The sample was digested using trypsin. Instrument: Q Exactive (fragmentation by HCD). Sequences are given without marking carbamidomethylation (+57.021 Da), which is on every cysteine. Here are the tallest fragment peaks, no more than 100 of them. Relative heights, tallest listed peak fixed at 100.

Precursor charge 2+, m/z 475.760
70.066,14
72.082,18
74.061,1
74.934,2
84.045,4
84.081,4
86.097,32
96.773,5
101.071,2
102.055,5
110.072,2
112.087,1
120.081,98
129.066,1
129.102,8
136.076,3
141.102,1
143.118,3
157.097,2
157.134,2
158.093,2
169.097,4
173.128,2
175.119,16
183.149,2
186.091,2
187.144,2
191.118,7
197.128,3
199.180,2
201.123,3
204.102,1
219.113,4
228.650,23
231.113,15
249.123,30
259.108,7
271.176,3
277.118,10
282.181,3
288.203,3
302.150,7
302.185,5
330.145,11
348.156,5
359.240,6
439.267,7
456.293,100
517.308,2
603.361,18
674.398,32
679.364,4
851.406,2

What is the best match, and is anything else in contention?
EFAFPAIR, 0.99

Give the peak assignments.
y4 456.29, imm(F) 120.08, y6 674.40, imm(L/I) 86.10, a2 249.12, y4^2 228.65, y5 603.36, y1 175.12, imm(P) 70.07, b3-H2O 330.15, b2 277.12, internal-FA-CO 191.12, y4-NH3 439.27, b2-H2O 259.11, y3 359.24, a1 102.06, b3 348.16, y5^2 302.19, internal-PA 169.10, imm(E-H2O) 84.05, internal-FA 219.11, y2 288.20, internal-PAI 282.18, y2-NH3 271.18, y1-NH3 158.09, imm(R-NH3) 112.09, internal-PA-CO 141.10

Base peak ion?
Peak m/z 456.293 -> y4: the last 4 residues (PAIR), charge 1+.

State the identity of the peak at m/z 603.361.
The identity of the m/z 603.361 peak is y5: the last 5 residues (FPAIR), charge 1+.

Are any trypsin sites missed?
Zero.